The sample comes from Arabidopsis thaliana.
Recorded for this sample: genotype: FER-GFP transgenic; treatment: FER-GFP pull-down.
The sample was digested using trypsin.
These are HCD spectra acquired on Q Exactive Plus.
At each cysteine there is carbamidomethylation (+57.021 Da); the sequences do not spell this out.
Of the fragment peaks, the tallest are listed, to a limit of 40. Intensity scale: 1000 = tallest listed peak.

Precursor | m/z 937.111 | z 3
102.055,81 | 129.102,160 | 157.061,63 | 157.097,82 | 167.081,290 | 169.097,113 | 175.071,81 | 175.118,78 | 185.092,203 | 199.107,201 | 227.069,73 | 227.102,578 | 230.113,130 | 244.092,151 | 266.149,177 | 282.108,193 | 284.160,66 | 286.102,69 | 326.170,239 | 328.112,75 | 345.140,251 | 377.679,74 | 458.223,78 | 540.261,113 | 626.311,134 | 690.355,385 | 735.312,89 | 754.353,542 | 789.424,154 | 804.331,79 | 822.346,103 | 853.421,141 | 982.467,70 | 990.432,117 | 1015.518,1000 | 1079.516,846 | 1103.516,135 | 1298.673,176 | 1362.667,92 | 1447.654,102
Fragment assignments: y_1+ = 175.118, y_6+ = 754.353, y_6++ = 377.679, y_7+ = 853.421, y_8+ = 982.467, y_9+ = 1079.516, y_9++ = 540.261, y_12+ = 1362.667, b_2+ = 175.071, b_7+ = 735.312, b_8+ = 822.346, b_10+ = 990.432, b_11+ = 1103.516, b_14+ = 1447.654, y_6-CH4SO+ = 690.355, y_7-CH4SO+ = 789.424, y_9-CH4SO+ = 1015.518, y_12-CH4SO+ = 1298.673, b_2-H2O+ = 157.061, b_3-H2O+ = 286.102, b_8-H2O+ = 804.331, PSV-H2O internal = 266.149, PSV internal = 284.160, VPE internal = 326.170, TQD internal = 345.140, LTQD internal = 458.223, PALTQD internal = 626.311, Imm-E = 102.055
Putative peptide: SSEDSKTSPALTQDPSVPEVPYM(ox)TAR
Conf.: 0.90
Competing matches: none close
Mods: oxidation on M23
Calculated mass: 2808.3124 Da
Observed mass: 2808.311 Da
Specificity: one end was not made by the enzyme
Order not shown by the fragments: E3-T7, P9-A10, T12-D14, P15-V17, P21-A25